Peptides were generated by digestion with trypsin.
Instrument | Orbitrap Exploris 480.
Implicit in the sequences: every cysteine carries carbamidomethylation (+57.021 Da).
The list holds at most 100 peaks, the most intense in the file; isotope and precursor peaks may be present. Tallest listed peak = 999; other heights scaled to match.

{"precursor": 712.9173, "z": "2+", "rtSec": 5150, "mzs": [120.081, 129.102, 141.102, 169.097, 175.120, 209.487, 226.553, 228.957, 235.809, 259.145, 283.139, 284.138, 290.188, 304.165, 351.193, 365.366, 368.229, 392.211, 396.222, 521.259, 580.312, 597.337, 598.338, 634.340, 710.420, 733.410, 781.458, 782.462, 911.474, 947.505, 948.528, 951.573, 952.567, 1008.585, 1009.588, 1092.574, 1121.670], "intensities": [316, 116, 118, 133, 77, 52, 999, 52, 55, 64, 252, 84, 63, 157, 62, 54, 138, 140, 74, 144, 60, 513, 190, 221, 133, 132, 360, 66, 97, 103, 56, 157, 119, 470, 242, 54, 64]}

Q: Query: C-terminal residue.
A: Arginine (R)

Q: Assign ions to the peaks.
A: y1 175.120, y5 597.337, y6 710.420, y7 781.458, y10 1008.585, b3 304.165, b12 1121.670, y5-17 580.312, a2 129.102, imm(F) 120.081, y5 M+1 598.338, y7 M+1 782.462, y10 M+1 1009.588

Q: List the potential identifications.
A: VGFIGGIAIPPVER
P(correct): 0.99

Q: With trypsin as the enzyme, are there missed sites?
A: Count: 0.

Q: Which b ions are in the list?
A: b3 and b12.

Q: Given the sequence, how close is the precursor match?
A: theoretical_mz=712.9166; error=+0.9 ppm.